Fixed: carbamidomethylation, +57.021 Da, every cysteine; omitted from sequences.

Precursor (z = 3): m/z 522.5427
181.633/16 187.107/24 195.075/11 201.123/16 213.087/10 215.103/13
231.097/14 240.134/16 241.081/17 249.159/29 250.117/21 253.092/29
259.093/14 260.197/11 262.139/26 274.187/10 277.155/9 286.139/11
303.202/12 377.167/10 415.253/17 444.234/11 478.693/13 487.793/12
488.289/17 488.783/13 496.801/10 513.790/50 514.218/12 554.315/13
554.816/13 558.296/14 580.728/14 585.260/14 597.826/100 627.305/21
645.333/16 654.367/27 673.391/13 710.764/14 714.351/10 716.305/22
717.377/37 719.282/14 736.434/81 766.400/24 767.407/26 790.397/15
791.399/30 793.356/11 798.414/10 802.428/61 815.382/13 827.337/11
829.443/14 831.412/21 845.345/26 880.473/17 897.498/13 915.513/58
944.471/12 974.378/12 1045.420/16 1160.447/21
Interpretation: GANYDAEEMAHDDK
Confidence: very high
Modified residues: none
Molecular formula: C63H92N18O27S
Precursor error: -2.4 ppm
Share of listed intensity explained: 17%
Cleavages seen: 10 of 13
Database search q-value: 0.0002
Protein match: High-affinity hexose transporter HXT6 (HXT6, P39003)
Protein positions: 547-560
Organism: Saccharomyces cerevisiae
Observed mass: 1564.606 Da
Fragment assignments: y2 = 262.139, y3 = 377.167, y8-H2O(2+) = 478.693, y4 = 514.218, y10(2+) = 580.728, y5 = 585.260, y12-NH3(2+) = 710.764, y6 = 716.305, y12(2+) = 719.282, y7-H2O = 827.337, y7 = 845.345, y8 = 974.378, y9 = 1045.420, y10 = 1160.447

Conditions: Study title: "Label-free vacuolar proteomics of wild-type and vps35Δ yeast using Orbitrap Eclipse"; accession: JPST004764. Source organism: Saccharomyces cerevisiae. Recorded for this sample: strain: BY4741; material: isolated vacuoles; genotype: vps35 deletion; time: stationary phase. Digested with trypsin. For these measurements the instrument was Orbitrap Eclipse and fragmentation was done by HCD.